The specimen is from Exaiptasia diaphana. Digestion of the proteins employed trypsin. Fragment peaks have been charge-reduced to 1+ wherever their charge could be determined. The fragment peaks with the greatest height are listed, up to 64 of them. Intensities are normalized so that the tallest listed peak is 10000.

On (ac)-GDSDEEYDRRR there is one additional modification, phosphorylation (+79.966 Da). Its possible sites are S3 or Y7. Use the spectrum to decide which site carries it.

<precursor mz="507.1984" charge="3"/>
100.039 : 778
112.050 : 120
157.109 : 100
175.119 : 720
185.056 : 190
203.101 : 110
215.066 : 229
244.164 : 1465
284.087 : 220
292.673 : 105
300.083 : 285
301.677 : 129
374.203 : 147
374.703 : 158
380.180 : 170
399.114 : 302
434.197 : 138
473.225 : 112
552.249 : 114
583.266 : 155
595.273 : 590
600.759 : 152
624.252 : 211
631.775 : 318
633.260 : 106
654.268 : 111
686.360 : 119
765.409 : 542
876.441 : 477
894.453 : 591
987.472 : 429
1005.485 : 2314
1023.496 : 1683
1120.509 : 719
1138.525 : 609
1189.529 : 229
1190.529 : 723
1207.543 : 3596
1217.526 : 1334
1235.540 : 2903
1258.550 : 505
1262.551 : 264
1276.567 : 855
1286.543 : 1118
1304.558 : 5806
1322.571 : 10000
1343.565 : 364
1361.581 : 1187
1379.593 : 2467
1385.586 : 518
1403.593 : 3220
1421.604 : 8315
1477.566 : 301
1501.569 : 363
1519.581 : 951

The site is S3, that is, (ac)-GDS(ph)DEEYDRRR. Judged by y6 at 894.453, y7 at 1023.496 and y8 at 1138.525, the fit is to S3 and not to Y7.

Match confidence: 99%
Peak annotations: b1 = 100.04 | y1-H2O = 157.11 | y1 = 175.12 | b2 = 215.07 | y3++ = 244.16 | b3-H3PO4 = 284.09 | y4-H2O++ = 292.67 | y4++ = 301.68 | y5-H2O++ = 374.20 | y8+++ = 380.18 | b4-H3PO4 = 399.11 | b10-H3PO4++ = 624.25 | y5 = 765.41 | y6-H2O = 876.44 | y6 = 894.45 | y7-H2O = 1005.49 | y7 = 1023.50 | y8-H2O = 1120.51 | y8 = 1138.53 | y9-H3PO4 = 1207.54 | y10-H3PO4 = 1322.57 | precursor = 1519.58